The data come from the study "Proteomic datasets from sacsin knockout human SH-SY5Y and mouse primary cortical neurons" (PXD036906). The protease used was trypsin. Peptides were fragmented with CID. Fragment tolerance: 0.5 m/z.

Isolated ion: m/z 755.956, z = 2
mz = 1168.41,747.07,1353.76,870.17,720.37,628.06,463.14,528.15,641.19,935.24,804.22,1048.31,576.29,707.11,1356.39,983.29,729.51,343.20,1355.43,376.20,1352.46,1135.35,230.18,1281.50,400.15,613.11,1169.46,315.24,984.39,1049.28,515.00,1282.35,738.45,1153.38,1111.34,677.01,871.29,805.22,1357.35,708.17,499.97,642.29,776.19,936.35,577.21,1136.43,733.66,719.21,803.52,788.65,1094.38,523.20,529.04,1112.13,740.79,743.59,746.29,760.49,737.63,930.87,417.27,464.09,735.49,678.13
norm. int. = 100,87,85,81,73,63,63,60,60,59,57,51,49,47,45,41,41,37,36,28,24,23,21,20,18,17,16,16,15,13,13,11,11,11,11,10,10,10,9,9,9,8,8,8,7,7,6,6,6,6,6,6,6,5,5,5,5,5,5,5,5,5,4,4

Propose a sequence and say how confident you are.
[TMT6plex]-IGQLYMISK[TMT6plex]
Confidence: near certain

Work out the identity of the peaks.
ion	m/z
a1	315.24
b1	343.20
y1	376.20
b2	400.15
y2	463.14
y2 13C	464.09
a3	499.97
b3	528.15
b3 13C	529.04
y3	576.29
y3 13C	577.21
a4	613.11
b4	641.19
b4 13C	642.29
y4	707.11
y4 13C	708.17
p-H2O++	747.07
a5	776.19
b5	804.22
b5 13C	805.22
y5	870.17
y5 13C	871.29
b6	935.24
b6 13C	936.35
y6	983.29
y6 13C	984.39
b7	1048.31
b7 13C	1049.28
y7-NH3	1094.38
y7	1111.34
b8	1135.35
b8 13C	1136.43
y8	1168.41
y8 13C	1169.46

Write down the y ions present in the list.
y1, y2, y3, y4, y5, y6, y7 and y8.

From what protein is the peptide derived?
Cytoplasmic phosphatidylinositol transfer protein 1 (Pitpnc1, Q8K4R4), residues 19 to 27.

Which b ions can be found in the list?
b1, b2, b3, b4, b5, b6, b7 and b8.